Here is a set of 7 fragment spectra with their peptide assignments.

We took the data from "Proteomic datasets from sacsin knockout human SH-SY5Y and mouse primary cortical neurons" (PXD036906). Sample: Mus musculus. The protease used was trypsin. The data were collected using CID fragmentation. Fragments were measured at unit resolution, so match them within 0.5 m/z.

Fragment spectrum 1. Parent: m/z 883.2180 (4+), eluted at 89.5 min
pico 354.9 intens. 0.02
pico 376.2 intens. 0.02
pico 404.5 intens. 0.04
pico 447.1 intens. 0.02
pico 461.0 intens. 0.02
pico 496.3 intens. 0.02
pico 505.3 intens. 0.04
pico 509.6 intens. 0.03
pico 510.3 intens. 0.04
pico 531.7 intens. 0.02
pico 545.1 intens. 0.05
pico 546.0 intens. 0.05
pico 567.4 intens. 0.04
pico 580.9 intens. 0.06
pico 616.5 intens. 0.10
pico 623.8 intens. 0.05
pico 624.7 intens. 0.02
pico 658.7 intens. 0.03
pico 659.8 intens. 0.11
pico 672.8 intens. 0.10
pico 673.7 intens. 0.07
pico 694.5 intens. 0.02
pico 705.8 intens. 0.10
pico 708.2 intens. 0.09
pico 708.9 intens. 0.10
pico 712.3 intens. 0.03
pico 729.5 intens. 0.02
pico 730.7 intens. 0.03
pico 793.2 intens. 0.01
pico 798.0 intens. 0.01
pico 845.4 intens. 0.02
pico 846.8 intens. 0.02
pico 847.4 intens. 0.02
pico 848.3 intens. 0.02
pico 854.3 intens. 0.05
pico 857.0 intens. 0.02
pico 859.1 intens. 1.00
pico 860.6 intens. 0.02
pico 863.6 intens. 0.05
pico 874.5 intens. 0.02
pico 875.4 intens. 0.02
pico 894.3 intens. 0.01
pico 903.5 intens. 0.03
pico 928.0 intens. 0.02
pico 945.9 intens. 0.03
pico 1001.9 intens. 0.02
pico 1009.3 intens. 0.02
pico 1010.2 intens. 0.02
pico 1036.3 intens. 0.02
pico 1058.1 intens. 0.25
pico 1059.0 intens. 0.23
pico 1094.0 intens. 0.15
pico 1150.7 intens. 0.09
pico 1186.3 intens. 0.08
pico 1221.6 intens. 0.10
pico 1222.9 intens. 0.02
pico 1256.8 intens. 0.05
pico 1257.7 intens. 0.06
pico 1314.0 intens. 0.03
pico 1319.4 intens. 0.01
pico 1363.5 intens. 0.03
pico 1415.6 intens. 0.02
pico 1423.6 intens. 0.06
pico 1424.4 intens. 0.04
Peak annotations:
  505.3 y2
  1058.1 y16^2+
  705.8 y16^3+
  1094.0 y17^2+
  1221.6 y20^2+
  1256.8 y21^2+
  580.9 b9^2+
  616.5 b10^2+
  672.8 b11^2+
  1415.6 b12
  404.5 b6-H3PO4^2+
  496.3 b8-H3PO4^2+
  567.4 b10-H3PO4^2+
  623.8 b11-H3PO4^2+
  659.8 b12-H3PO4^2+
  1314.0 b24-H3PO4^2+
  708.2 b13-H3PO4^2+ or b12^2+
  859.1 parent-H3PO4^4+
ID: (tmt)-VRPGS(ph)VLAAALAPQEATEPVRDVSWDEK(tmt) (confidence 99%)
Bonds covered: 7 of 27; From protein: G protein-regulated inducer of neurite outgrowth 1 (Gprin1, Q3UNH4); Precursor neutral mass: 3528.843 Da

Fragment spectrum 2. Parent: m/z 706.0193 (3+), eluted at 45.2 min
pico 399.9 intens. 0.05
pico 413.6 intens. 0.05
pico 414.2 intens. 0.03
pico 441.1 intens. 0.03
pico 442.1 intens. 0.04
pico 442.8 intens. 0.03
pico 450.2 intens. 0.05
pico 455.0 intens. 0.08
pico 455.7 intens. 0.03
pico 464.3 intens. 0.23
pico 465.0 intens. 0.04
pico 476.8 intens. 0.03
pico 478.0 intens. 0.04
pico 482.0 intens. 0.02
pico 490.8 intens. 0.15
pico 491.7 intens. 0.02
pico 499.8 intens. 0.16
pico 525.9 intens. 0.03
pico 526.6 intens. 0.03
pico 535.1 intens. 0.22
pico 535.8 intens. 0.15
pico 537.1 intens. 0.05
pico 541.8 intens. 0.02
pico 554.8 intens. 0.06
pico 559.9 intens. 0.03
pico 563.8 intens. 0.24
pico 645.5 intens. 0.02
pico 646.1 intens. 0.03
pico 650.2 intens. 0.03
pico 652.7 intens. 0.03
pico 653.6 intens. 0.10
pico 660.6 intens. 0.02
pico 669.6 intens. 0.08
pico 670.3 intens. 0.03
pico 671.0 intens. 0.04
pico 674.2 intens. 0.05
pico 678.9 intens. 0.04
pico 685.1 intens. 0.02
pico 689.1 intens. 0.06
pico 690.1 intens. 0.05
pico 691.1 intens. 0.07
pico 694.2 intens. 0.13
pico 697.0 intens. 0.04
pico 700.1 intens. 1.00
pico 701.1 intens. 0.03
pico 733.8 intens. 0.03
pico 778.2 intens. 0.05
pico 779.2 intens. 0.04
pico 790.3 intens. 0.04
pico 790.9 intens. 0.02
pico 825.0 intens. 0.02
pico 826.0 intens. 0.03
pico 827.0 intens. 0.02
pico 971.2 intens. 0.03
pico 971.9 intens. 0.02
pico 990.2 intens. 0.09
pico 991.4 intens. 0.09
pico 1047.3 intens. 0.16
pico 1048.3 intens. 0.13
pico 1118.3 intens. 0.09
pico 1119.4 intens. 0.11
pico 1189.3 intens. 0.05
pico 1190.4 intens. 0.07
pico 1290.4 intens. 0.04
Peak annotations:
  450.2 y3
  537.1 y4
  650.2 y5
  778.2 y6
  990.2 y8
  1047.3 y9
  1118.3 y10
  1189.3 y11
  1290.4 y12
  414.2 b2
  689.1 b4
  413.6 b5^2+
  464.3 b6^2+
  499.8 b7^2+
  535.1 b8^2+
  563.8 b9^2+
  669.6 b11^2+
  733.8 b12^2+
  790.3 b13^2+
  971.2 b16^2+
  455.0 b6-H2O^2+
  700.1 parent-H2O^3+
  779.2 y6 isotope
  1048.3 y9 isotope
ID: (tmt)-ALC(cam)DHTAAGPDQLSFQR (confidence 99%)
Bonds covered: 12 of 16; From protein: AP-4 complex accessory subunit RUSC1 (Rusc1, Q8BG26); Precursor neutral mass: 2115.036 Da

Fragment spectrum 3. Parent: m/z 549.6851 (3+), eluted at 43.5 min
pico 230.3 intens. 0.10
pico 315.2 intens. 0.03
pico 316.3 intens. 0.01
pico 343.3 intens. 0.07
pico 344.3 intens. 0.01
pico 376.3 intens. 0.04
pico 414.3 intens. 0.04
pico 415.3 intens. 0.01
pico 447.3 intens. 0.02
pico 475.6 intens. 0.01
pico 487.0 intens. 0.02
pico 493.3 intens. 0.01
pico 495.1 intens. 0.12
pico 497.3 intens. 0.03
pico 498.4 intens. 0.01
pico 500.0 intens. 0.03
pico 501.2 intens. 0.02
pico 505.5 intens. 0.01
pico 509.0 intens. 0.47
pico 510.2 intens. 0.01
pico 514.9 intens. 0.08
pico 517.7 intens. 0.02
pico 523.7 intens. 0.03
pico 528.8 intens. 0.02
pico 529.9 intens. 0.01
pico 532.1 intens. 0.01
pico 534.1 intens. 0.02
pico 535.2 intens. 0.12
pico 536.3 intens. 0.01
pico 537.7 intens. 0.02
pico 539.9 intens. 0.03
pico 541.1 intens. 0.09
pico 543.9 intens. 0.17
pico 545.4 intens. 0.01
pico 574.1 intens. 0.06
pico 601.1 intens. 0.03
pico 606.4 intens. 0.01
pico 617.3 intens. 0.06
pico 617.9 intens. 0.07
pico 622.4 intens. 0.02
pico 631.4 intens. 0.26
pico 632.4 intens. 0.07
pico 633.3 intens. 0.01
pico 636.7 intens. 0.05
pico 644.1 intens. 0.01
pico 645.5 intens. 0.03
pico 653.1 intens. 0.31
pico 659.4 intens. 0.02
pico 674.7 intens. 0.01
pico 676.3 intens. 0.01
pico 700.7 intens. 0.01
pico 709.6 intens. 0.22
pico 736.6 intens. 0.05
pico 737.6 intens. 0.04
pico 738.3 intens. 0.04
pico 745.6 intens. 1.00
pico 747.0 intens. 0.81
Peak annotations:
  376.3 y1
  447.3 y2
  631.4 y4
  495.1 y5^2+
  574.1 y7^2+
  653.1 y9^2+
  343.3 b1
  414.3 b2
  501.2 b3
  509.0 b6^2+
  601.1 b8^2+
  315.2 a1
  543.9 parent-H2O^3+
  415.3 b2 isotope
  632.4 y4 isotope
ID: (tmt)-LASGTK(tmt)PSAK(tmt) (confidence 99%)
Bonds covered: 7 of 9; Precursor neutral mass: 1646.033 Da

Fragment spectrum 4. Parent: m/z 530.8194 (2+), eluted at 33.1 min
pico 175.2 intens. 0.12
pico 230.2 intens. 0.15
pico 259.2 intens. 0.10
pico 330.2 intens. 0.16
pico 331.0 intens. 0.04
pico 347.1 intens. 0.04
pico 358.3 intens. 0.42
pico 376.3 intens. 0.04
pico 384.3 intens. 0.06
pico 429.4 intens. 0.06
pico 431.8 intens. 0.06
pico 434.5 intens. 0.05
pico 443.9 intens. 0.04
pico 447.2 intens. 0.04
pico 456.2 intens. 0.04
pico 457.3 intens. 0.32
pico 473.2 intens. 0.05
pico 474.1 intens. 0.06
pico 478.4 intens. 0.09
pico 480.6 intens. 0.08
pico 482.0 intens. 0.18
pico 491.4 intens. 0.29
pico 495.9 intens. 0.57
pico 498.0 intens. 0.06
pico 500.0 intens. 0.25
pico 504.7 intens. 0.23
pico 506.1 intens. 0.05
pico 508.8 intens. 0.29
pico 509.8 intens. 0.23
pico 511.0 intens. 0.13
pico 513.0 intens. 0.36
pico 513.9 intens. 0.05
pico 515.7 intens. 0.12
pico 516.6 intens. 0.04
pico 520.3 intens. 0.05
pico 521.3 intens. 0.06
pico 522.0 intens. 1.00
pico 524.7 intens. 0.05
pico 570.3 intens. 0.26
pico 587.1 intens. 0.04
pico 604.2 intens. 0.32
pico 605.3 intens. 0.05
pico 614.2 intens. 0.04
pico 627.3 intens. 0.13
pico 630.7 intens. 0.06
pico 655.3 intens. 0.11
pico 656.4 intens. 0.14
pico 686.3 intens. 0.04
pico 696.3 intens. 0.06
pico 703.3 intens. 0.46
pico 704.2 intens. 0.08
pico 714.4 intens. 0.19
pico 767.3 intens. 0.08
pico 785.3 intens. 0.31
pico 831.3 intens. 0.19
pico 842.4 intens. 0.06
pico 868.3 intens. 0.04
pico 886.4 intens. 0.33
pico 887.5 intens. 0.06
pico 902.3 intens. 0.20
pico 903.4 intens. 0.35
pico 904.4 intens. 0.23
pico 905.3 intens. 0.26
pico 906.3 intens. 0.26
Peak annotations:
  175.2 y1
  347.1 y3
  491.4 y5
  604.2 y6
  703.3 y7
  358.3 b1
  457.3 b2
  570.3 b3
  627.3 b4
  714.4 b5
  785.3 b6
  886.4 b7
  259.2 y2-NH3
  473.2 y5-H2O
  474.1 y5-NH3
  696.3 b5-H2O
  767.3 b6-H2O
  868.3 b7-H2O
  330.2 a1
  429.4 a2
  522.0 parent-H2O^2+
  605.3 y6 isotope
  704.2 y7 isotope
  887.5 b7 isotope
ID: (tmt)-QVLGSATR (confidence 99%)
Bonds covered: 7 of 7; From protein: UDP-N-acetylhexosamine pyrophosphorylase (Uap1, Q91YN5); Precursor neutral mass: 1059.624 Da

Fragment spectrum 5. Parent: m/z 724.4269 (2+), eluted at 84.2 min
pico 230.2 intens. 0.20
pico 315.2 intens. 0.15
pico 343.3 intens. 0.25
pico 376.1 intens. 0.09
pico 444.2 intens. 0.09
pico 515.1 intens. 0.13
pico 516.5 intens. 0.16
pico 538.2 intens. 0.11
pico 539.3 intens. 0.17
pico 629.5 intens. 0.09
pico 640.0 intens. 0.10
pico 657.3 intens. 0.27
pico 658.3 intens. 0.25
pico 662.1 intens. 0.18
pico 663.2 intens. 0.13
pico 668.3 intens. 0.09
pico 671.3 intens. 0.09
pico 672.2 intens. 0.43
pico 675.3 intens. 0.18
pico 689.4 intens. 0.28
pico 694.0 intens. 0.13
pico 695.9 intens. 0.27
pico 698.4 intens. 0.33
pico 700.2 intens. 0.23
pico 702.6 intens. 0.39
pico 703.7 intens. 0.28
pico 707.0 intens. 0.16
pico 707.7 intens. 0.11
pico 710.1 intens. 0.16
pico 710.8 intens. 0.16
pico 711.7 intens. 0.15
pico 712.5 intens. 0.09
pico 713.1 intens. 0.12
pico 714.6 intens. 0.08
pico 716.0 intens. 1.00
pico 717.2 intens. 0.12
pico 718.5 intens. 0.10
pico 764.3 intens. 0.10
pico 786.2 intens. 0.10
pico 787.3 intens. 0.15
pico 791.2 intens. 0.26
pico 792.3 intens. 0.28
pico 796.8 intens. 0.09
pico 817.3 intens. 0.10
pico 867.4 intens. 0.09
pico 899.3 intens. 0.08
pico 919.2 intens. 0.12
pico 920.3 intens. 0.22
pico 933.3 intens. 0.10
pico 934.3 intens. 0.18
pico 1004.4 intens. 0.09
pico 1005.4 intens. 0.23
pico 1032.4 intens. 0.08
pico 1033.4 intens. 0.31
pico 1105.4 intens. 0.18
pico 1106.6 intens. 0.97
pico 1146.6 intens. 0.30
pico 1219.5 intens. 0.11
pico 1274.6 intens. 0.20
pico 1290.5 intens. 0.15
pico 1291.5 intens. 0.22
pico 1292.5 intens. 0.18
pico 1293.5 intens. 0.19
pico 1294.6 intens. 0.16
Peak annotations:
  657.3 y5
  786.2 y6
  933.3 y7
  1004.4 y8
  1105.4 y9
  343.3 b1
  444.2 b2
  515.1 b3
  662.1 b4
  791.2 b5
  919.2 b6
  1032.4 b7
  315.2 a1
ID: (tmt)-ITAFEQLIQR (confidence 99%)
Bonds covered: 7 of 9; From protein: Sorbin and SH3 domain-containing protein 1 (Sorbs1, Q62417); Precursor neutral mass: 1446.839 Da

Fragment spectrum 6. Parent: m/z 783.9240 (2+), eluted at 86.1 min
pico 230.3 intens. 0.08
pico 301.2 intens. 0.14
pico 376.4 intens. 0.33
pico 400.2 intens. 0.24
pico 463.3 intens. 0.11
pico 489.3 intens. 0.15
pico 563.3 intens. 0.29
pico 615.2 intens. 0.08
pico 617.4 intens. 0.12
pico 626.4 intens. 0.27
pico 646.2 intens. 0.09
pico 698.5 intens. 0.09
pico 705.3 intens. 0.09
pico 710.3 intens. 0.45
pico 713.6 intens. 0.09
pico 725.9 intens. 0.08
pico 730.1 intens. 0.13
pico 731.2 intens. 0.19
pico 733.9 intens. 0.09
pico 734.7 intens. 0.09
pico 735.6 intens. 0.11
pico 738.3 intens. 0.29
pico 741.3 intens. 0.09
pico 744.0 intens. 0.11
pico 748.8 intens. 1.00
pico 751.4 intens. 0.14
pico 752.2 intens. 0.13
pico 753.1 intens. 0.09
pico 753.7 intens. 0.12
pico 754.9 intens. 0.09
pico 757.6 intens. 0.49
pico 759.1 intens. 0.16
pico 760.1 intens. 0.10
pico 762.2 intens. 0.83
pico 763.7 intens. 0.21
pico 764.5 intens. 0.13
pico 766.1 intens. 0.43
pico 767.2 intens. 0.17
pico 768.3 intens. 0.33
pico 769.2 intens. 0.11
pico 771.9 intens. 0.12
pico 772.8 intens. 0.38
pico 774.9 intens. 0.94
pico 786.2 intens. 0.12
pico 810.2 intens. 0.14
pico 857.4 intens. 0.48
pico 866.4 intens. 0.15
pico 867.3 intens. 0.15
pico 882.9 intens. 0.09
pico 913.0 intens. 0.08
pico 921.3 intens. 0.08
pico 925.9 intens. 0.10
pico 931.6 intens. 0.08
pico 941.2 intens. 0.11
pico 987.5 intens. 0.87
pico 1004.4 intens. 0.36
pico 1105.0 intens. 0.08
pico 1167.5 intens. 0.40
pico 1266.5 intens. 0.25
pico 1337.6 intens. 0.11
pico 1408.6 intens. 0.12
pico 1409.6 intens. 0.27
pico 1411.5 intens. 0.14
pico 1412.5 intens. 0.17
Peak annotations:
  376.4 y1
  463.3 y2
  626.4 y3
  786.2 y4
  857.4 y5
  1004.4 y6
  1167.5 y7
  1266.5 y8
  301.2 b1
  400.2 b2
  563.3 b3
  710.3 b4
  774.9 parent-H2O^2+
ID: (tmt)-AVYFAC(cam)YSK(tmt) (confidence 99%)
Bonds covered: 8 of 8; From protein: Solute carrier family 25 member 33 (Slc25a33, Q3TZX3); Precursor neutral mass: 1565.833 Da

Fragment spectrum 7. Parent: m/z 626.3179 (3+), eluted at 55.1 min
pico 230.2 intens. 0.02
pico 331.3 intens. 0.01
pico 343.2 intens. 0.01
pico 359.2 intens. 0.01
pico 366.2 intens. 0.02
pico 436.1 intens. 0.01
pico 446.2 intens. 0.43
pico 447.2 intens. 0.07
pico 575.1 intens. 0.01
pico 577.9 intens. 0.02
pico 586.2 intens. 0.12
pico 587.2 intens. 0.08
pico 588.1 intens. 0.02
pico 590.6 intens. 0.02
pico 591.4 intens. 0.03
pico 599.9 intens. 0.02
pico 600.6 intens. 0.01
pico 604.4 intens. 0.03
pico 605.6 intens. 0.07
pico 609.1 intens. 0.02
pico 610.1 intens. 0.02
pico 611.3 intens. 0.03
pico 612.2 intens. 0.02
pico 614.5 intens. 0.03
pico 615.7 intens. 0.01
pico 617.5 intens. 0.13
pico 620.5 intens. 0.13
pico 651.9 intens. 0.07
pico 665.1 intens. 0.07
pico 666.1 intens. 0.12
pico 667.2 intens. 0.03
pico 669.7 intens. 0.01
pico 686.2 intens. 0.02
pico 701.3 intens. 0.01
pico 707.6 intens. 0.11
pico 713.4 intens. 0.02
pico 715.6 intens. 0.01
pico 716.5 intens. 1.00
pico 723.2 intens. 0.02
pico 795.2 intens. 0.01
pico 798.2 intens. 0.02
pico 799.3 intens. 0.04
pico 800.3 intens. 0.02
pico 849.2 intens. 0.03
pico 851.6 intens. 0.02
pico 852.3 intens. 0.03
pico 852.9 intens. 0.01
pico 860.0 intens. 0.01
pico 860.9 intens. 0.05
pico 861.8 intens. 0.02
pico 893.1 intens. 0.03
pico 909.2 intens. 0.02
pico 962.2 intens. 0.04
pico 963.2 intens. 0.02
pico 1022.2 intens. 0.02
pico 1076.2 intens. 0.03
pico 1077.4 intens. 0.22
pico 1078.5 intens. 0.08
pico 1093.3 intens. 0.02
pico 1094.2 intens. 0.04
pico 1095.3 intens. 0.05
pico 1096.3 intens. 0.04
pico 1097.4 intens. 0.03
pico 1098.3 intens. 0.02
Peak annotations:
  651.9 y10^2+
  716.5 y11^2+
  446.2 b2
  366.2 b4^2+
  577.9 b7^2+
  707.6 y11-H2O^2+
  620.5 parent-H2O^3+
  447.2 b2 isotope
ID: (tmt)-TDEREFFLASYNR (confidence 99%)
Bonds covered: 4 of 12; From protein: Tubulin--tyrosine ligase (Ttl, P38585); Precursor neutral mass: 1875.932 Da